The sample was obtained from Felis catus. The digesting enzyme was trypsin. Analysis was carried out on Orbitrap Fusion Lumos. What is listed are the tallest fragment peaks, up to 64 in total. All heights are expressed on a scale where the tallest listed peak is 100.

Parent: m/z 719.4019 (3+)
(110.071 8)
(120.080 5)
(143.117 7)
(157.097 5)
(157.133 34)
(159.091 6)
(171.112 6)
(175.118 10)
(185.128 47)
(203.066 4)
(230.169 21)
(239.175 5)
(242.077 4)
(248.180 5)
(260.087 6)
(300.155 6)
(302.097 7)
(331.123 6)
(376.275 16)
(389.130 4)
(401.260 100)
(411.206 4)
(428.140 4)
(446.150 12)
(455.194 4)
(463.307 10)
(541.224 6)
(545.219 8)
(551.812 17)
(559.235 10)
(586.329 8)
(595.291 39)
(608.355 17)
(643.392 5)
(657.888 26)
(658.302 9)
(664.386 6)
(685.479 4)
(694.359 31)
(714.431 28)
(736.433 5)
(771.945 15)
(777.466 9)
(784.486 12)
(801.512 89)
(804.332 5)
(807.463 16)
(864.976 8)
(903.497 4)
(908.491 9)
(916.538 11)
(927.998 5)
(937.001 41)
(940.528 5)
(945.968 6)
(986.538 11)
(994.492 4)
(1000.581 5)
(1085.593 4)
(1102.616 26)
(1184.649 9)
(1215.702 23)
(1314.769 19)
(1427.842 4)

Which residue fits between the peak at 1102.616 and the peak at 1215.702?
A gap of 113.086 fits leucine or isoleucine (L/I), residue mass 113.084.

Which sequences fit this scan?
{"IAVGSDADIVIWDPK(+229.16)ATR": "99%"}

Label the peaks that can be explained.
175.118 → y1+ +R
801.512 → y5+
401.260 → y5++
916.538 → y6+ +D
1102.616 → y7+ +W
551.812 → y7++
1215.702 → y8+ +I
608.355 → y8++
1314.769 → y9+ +V
657.888 → y9++
1427.842 → y10+ +I
714.431 → y10++
771.945 → y11++ +D
807.463 → y12++ +A
864.976 → y13++ +D
908.491 → y14++ +S
937.001 → y15++ +G
986.538 → y16++ +V
185.128 → b2+ +IA
784.486 → y5-NH3+
1085.593 → y7-NH3+
927.998 → y15-H2O++
157.133 → a2+
143.117 → int AV-CO
157.097 → int VG
171.112 → int AV
203.066 → int SD
242.077 → int GSD-H2O
260.087 → int GSD
300.155 → int ADI
302.097 → int DAD
331.123 → int GSDA
389.130 → int SDAD
159.091 → imm W
230.169 → cleaved tag

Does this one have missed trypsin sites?
Missed sites: 1, after K15.

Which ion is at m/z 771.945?
The identity of the m/z 771.945 peak is y11++: the last 11 residues (DIVIWDPKATR), charge 2+.

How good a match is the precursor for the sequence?
We calculate m/z 719.4019, so the error is -0.1 ppm.

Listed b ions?
b2.